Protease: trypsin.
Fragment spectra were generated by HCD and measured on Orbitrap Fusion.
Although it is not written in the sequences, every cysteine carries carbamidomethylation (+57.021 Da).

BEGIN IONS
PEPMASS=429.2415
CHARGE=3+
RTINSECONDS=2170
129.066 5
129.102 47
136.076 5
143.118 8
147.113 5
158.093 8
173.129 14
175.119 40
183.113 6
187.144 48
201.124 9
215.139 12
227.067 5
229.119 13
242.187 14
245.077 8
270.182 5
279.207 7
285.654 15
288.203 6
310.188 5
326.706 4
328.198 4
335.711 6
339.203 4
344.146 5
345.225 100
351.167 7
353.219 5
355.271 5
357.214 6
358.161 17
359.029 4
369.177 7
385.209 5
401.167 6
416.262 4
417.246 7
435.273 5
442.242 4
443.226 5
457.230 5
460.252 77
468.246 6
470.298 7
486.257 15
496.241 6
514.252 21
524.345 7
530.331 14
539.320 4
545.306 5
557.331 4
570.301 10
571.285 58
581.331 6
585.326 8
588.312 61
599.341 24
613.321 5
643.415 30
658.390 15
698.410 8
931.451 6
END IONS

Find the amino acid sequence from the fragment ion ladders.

The neutral mass of the precursor (m/z 429.2415, 3+) is 1284.703 Da.

y fragments, read from the C-terminus, starting with one water and one proton (19.018):
y1 175.119: +156.101 = R
y2 288.203: +113.084 = L/I
y3 345.225: +57.022 = G
y4 460.252: +115.027 = D
y5 588.312: +128.060 = Q
y? 931.451: +343.139 = a stretch of undetermined residues
Difference between MH+ and the last y ion: 354.26 = a stretch of undetermined residues

b series, read from the N-terminus, beginning at a proton (1.007):
b2 242.187: +241.180 = a gap, perhaps K + L/I
b3 355.271: +113.084 = L/I
b4 470.298: +115.027 = D
b5 599.341: +129.043 = E
b6 698.410: +99.069 = V

Reading, N- to C-terminus: [241.180]LDEVQDGLR (unresolved stretches are given as masses). L stands for leucine or isoleucine, which have the same mass.

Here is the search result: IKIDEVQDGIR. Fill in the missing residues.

241.180 Da is IK, whose residues add up to 241.179.
The whole peptide comes to 1284.704 Da, against 1284.703 measured.

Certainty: confident
Peaks accounted for: {"158.093": "y1-NH3", "175.119": "y1", "201.124": "internal ID-CO", "227.067": "internal DE-H2O", "229.119": "internal ID", "242.187": "b2", "245.077": "internal DE", "285.654": "y5-H2O++", "288.203": "y2", "328.198": "y3-NH3", "344.146": "internal DEV", "345.225": "y3", "355.271": "b3", "357.214": "internal KID", "358.161": "internal IDE", "442.242": "y4-H2O", "443.226": "y4-NH3", "457.230": "internal IDEV", "460.252": "y4", "470.298": "b4", "486.257": "internal KIDE", "514.252": "y9-NH3++", "570.301": "y5-H2O", "571.285": "y5-NH3", "581.331": "b5-H2O", "588.312": "y5", "599.341": "b5", "698.410": "b6", "931.451": "y8"}